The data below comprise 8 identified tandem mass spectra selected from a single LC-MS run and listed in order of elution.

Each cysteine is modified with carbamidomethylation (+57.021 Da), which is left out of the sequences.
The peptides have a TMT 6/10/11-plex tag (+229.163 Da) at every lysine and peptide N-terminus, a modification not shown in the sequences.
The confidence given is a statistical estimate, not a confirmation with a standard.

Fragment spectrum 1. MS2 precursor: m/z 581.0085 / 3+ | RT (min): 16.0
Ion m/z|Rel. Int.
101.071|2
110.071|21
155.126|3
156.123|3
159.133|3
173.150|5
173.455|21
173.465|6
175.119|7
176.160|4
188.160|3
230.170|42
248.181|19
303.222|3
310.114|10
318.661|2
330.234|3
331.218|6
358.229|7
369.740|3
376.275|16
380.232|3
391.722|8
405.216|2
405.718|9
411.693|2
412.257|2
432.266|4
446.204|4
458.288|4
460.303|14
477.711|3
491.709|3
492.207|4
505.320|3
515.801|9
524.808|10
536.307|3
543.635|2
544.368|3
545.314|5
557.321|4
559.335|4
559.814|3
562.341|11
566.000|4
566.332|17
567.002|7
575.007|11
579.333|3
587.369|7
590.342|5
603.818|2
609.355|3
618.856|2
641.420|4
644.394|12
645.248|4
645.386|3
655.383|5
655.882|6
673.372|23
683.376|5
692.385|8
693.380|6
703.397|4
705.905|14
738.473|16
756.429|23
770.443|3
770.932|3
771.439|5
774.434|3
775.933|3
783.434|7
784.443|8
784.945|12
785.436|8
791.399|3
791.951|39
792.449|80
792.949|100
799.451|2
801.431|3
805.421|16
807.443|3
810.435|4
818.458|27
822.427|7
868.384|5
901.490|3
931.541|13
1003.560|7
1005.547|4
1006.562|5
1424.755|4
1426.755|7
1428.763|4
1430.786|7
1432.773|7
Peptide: TTFNEKGEK
Assignment confidence: fairly confident, 90%
Precursor error: +0.6 ppm; From protein: Cylicin-1 (CYLC1, P35663); Residues: 586-594; Measured neutral mass: 1740.004 Da; Order taken from the database: none
Interpreted peaks: 230.170 = cleaved tag, 376.275 = y1, 705.905 = y8^2+, 460.303 = y4^2+, 562.341 = y3, 575.007 = precursor-18^3+, 822.427 = b5, 655.882 = y7^2+ isotope, 693.380 = b4, 331.218 = b1, 655.383 = y7^2+, 590.342 = b6^2+, 683.376 = b8^2+, 545.314 = y3-17, 432.266 = b2, 303.222 = a1, 579.333 = b3, 505.320 = y2, 618.856 = b7^2+

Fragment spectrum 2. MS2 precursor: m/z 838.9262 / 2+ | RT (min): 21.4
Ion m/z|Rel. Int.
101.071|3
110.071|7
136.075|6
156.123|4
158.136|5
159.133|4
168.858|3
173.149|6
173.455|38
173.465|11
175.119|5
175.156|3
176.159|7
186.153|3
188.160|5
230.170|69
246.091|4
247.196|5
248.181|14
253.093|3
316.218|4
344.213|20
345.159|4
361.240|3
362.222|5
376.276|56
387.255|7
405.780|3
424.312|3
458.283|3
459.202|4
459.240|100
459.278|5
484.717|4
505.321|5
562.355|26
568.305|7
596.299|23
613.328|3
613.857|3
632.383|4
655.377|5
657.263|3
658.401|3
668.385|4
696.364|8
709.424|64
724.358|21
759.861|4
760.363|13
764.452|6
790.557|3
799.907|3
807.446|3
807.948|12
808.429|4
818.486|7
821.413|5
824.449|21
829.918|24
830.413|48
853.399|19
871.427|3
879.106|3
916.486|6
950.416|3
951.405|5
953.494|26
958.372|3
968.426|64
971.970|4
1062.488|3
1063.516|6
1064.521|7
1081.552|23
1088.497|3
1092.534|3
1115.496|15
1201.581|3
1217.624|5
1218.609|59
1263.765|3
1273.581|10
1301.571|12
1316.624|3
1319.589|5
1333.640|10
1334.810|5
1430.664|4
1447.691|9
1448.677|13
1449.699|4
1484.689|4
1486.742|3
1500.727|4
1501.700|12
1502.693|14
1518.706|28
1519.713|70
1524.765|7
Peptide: NDHQEDFWK
Assignment confidence: confident, 99%
Precursor error: +1.1 ppm; From protein: Aminopeptidase B (RNPEP, Q9H4A4); Residues: 582-590; Measured neutral mass: 1675.838 Da; Order taken from the database: none
Interpreted peaks: 459.240 = b2, 230.170 = cleaved tag, 968.426 = b6, 709.424 = y3, 1218.609 = y7, 376.276 = y1, 830.413 = precursor-17^2+, 953.494 = y5, 562.355 = y2, 829.918 = precursor-18^2+, 596.299 = b3, 1081.552 = y6, 824.449 = y4, 724.358 = b4, 344.213 = b1, 853.399 = b5, 1115.496 = b7, 1301.571 = b8, 1273.581 = a8, 1333.640 = y8, 696.364 = a4, 568.305 = a3, 1064.521 = y6-17, 110.071 = imm H, 951.405 = b6-17, 316.218 = a1, 484.717 = b6^2+, 950.416 = b6-18, 1201.581 = y7-17, 101.071 = imm Q, 253.093 = int DH

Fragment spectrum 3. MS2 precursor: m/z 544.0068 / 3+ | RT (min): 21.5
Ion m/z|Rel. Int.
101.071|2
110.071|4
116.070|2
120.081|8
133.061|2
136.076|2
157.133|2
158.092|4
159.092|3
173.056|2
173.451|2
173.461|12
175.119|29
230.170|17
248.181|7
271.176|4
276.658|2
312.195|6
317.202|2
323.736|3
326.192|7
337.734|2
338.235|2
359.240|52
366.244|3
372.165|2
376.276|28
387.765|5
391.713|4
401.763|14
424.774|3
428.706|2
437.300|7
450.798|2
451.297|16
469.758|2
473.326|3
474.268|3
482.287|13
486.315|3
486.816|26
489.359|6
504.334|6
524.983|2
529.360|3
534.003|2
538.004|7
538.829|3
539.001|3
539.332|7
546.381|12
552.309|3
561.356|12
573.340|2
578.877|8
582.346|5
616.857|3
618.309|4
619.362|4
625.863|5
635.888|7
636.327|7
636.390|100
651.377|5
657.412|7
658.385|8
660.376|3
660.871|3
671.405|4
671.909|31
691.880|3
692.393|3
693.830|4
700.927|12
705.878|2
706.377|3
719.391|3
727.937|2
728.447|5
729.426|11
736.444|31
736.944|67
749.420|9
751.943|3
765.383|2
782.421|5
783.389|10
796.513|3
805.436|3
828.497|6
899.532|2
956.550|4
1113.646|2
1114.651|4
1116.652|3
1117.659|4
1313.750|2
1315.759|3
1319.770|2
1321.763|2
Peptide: SKGAVAIADAIR
Assignment confidence: confident, 99%
Precursor error: +0.4 ppm; From protein: Ran GTPase-activating protein 1 (RANGAP1, P46060); Residues: 278-289; Measured neutral mass: 1628.999 Da; Order taken from the database: I7-A8
Interpreted peaks: 636.390 = b9^2+, 359.240 = y3, 671.909 = b10^2+, 175.119 = y1, 486.816 = b6^2+, 230.170 = cleaved tag, 451.297 = b5^2+, 401.763 = b4^2+, 729.426 = y7, 578.877 = b8^2+, 658.385 = y6, 657.412 = y11^2+, 538.004 = precursor-18^3+, 828.497 = y8, 728.447 = b11^2+, 158.092 = y1-17, 271.176 = y2-17, 956.550 = y10, 366.244 = b3^2+, 474.268 = y4, 337.734 = b2^2+, 317.202 = b1, 899.532 = y9

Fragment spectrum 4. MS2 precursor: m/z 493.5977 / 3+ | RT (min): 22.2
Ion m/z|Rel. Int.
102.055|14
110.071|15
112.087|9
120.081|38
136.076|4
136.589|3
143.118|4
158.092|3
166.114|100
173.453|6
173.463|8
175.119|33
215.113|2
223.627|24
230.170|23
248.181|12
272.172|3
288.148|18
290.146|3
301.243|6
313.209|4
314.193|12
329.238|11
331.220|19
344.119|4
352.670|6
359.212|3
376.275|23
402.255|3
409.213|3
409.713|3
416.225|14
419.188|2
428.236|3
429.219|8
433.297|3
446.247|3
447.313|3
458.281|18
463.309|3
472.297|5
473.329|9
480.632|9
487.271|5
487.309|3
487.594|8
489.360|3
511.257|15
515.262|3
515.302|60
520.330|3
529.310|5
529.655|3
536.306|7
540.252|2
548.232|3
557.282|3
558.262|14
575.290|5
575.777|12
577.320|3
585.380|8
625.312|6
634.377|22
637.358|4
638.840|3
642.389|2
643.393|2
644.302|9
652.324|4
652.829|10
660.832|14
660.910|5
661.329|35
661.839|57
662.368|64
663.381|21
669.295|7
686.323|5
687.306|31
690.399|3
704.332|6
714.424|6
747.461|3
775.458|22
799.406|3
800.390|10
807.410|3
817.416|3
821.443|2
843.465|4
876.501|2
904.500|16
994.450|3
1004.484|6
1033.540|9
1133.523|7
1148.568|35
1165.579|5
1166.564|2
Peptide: VEGFLEEDRR
Assignment confidence: confident, 99%
Precursor error: -1.0 ppm; Measured neutral mass: 1477.771 Da; Order taken from the database: none
Interpreted peaks: 166.114 = y2^2+, 662.368 = b4, 515.302 = b3, 120.081 = imm F, 1148.568 = b8, 175.119 = y1, 687.306 = y5-17, 223.627 = y3^2+, 230.170 = cleaved tag, 775.458 = b5, 634.377 = a4, 331.220 = y2, 288.148 = y4^2+, 458.281 = b2, 904.500 = b6, 511.257 = y8^2+, 558.262 = y4-17, 102.055 = imm E, 314.193 = y2-17, 575.777 = y9^2+, 329.238 = b1, 800.390 = y6-17, 1033.540 = b7, 112.087 = imm R-17, 429.219 = y3-17, 487.594 = precursor-18^3+, 1133.523 = y9-17, 301.243 = a1, 352.670 = y5^2+, 704.332 = y5, 1004.484 = y8-17, 686.323 = y5-18, 575.290 = y4, 313.209 = y2-18, 557.282 = y4-18, 409.713 = y6^2+ isotope, 446.247 = y3, 799.406 = y6-18, 487.309 = a3, 409.213 = y6^2+, 747.461 = a5, 817.416 = y6, 158.092 = y1-17, 428.236 = y3-18, 215.113 = y3-17^2+, 876.501 = a6

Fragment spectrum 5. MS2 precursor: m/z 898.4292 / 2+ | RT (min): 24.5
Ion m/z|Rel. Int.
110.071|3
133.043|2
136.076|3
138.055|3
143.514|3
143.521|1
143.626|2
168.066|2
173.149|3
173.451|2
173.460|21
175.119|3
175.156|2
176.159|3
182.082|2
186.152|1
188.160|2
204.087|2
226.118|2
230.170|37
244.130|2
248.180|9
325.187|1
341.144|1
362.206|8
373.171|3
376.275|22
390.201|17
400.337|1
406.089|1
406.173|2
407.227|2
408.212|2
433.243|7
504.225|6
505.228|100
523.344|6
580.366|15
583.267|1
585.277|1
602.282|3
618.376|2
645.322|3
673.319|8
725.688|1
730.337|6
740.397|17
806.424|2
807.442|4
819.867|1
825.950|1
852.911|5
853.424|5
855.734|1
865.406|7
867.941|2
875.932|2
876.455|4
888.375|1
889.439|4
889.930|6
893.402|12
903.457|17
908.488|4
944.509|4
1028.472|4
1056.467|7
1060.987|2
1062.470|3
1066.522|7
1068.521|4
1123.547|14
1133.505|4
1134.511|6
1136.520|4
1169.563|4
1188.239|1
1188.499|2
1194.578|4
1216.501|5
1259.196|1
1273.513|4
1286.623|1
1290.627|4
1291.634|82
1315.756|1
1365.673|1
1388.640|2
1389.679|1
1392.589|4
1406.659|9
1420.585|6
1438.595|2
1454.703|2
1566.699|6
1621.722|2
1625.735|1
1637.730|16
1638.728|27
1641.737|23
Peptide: CDPAGYYCGFK
Assignment confidence: confident, 99%
Precursor error: -2.0 ppm; From protein: Proteasome subunit alpha type-6 (PSMA6, P60900); Residues: 154-164; Measured neutral mass: 1794.844 Da; Order taken from the database: none
Interpreted peaks: 505.228 = b2, 1291.634 = y9, 230.170 = cleaved tag, 376.275 = y1, 903.457 = y5, 740.397 = y4, 390.201 = b1, 580.366 = y3, 1123.547 = y7, 893.402 = b6, 1406.659 = y10, 673.319 = b4, 362.206 = a1, 1066.522 = y6, 865.406 = a6, 1056.467 = b7, 523.344 = y2, 1420.585 = b10, 730.337 = b5, 1216.501 = b8, 1392.589 = a10, 1273.513 = b9, 1194.578 = y8, 1028.472 = a7, 602.282 = b3, 645.322 = a4, 136.076 = imm Y, 226.118 = int PAG, 1188.499 = a8, 1388.640 = y10-18, 133.043 = imm C(cam), 341.144 = int DPAG

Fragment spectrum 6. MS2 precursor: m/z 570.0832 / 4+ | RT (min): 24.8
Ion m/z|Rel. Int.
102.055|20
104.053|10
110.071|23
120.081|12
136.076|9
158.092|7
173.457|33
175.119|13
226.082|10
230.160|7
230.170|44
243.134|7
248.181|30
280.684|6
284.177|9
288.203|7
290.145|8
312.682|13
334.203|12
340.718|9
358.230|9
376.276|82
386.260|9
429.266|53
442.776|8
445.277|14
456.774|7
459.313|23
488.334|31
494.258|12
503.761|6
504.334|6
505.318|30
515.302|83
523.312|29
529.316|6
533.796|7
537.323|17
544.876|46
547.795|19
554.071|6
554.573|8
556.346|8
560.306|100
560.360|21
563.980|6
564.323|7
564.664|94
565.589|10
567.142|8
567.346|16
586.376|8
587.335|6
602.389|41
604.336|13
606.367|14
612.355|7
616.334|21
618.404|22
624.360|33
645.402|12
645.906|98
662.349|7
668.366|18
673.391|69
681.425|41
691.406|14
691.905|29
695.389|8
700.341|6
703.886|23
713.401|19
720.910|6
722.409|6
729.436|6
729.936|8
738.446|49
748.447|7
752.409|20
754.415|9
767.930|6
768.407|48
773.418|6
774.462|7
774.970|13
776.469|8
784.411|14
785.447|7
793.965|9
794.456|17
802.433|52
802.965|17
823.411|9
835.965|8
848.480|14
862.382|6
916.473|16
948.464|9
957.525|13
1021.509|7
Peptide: QAMLENASDIKLEK
Assignment confidence: confident, 99%
Precursor error: +0.8 ppm; From protein: ATP-binding cassette sub-family F member 1 (ABCF1, Q8NE71); Residues: 295-308; Measured neutral mass: 2276.304 Da; Order taken from the database: none
Interpreted peaks: 560.306 = b3, 645.906 = y7^2+, 376.276 = y1, 673.391 = b4, 429.266 = b2, 802.433 = b5, 738.446 = y9^2+, 544.876 = y5^2+, 230.170 = cleaved tag, 681.425 = y8^2+, 602.389 = y6^2+, 488.334 = y4^2+, 505.318 = y2, 618.404 = y3, 102.055 = imm E, 802.965 = y10^2+, 794.456 = y10-17^2+, 916.473 = b6, 104.053 = imm M, 793.965 = y10-18^2+, 358.230 = b1, 729.936 = y9-17^2+, 586.376 = int DIK, 243.134 = int LE, 729.436 = y9-18^2+

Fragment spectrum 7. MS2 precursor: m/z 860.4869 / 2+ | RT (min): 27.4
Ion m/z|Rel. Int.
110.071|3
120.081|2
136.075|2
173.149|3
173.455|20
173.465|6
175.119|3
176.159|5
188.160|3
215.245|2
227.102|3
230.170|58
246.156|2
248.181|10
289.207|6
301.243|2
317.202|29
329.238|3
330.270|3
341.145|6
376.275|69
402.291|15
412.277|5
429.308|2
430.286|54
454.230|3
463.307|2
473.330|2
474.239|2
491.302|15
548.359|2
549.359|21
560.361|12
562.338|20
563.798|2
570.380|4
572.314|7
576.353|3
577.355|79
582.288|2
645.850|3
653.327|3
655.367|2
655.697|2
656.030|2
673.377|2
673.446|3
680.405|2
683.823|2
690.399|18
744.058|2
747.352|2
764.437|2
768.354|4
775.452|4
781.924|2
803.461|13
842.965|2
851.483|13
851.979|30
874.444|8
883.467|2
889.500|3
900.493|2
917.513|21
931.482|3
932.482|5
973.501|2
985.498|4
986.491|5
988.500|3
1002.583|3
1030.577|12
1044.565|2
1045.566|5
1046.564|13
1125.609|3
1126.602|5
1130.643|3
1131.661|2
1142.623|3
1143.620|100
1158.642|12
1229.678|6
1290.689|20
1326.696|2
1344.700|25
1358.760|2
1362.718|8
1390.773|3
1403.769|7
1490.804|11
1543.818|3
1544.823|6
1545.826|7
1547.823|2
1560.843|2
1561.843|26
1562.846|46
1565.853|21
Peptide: SLFPENLQADK
Assignment confidence: confident, 99%
Precursor error: -0.9 ppm; From protein: Unconventional myosin-Ie (MYO1E, Q12965); Residues: 544-554; Measured neutral mass: 1718.959 Da; Order taken from the database: E5-L7
Interpreted peaks: 1143.620 = y8, 577.355 = b3, 376.275 = y1, 230.170 = cleaved tag, 430.286 = b2, 851.979 = precursor-17^2+, 317.202 = b1, 1344.700 = b10, 549.359 = a3, 562.338 = y3, 1290.689 = y9, 690.399 = y4, 402.291 = a2, 491.302 = y2, 851.483 = precursor-18^2+, 1046.564 = y7, 1158.642 = b8, 1030.577 = b7, 1403.769 = y10, 572.314 = y8^2+, 289.207 = a1, 1229.678 = b9, 341.145 = int PEN, 1126.602 = y8-17, 412.277 = b2-18, 1125.609 = y8-18, 1130.643 = a8, 645.850 = y9^2+, 1002.583 = a7, 227.102 = int PE, 454.230 = int PENL, 653.327 = int PENLQA, 673.377 = y4-17, 582.288 = int PENLQ, 120.081 = imm F, 1326.696 = b10-18, 900.493 = y6-17, 563.798 = y8-17^2+

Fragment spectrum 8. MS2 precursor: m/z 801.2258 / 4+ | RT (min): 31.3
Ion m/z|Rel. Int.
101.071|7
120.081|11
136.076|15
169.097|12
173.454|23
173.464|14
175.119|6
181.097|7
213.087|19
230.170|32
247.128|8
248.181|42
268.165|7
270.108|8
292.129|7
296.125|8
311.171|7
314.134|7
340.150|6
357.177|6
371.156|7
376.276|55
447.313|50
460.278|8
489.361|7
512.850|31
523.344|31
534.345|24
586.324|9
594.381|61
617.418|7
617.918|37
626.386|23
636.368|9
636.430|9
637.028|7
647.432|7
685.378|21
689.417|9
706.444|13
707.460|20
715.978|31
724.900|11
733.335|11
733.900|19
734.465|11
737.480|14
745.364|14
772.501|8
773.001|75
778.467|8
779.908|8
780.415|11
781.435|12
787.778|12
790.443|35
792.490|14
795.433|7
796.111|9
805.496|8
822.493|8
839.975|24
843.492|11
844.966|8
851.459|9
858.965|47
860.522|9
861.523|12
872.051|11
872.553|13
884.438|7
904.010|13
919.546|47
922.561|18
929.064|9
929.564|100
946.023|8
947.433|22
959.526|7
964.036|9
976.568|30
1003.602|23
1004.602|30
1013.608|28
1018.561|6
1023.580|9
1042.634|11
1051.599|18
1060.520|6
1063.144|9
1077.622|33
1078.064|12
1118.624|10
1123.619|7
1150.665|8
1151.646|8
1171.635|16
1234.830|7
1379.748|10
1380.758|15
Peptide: GAPLVKPLPVNPTDPAVTGPDIFAK
Assignment confidence: confident, 99%
Precursor error: -1.3 ppm; From protein: Tyrosine-protein phosphatase non-receptor type 23 (PTPN23, Q9H3S7); Residues: 335-359; Measured neutral mass: 3200.874 Da; Order taken from the database: G1-K6, P7-L8, P9-V10, P12-T13, P15-A16
Interpreted peaks: 929.564 = b14^2+, 773.001 = b11^2+, 594.381 = y3, 376.276 = y1, 447.313 = y2, 919.546 = y6, 617.918 = b8^2+, 1077.622 = y8, 230.170 = cleaved tag, 715.978 = b10^2+, 512.850 = b6^2+, 1004.602 = b16-18^2+, 976.568 = y7, 1013.608 = b16^2+, 707.460 = y4, 213.087 = int DP, 872.553 = b13^2+ isotope, 169.097 = int AP, 120.081 = imm F, 872.051 = b13^2+, 1063.144 = b17^2+, 460.278 = y6^2+, 270.108 = int GPD, 296.125 = int PTD-18, 822.493 = y5, 314.134 = int PTD, 311.171 = int PVN, 371.156 = int TGPD, 268.165 = int PAV, 1234.830 = b8

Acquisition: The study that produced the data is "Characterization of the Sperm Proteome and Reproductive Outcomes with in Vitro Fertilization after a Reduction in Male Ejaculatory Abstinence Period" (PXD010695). The sample under study is from Homo sapiens. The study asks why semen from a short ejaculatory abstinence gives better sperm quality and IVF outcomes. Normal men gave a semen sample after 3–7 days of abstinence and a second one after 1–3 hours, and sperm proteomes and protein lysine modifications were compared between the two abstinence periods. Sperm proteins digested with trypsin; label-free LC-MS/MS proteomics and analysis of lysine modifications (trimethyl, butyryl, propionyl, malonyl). Conditions of this sample: material: sperm from semen; clinical group: normal. Digested with trypsin. The spectra come from Orbitrap Fusion, and fragmentation was by HCD.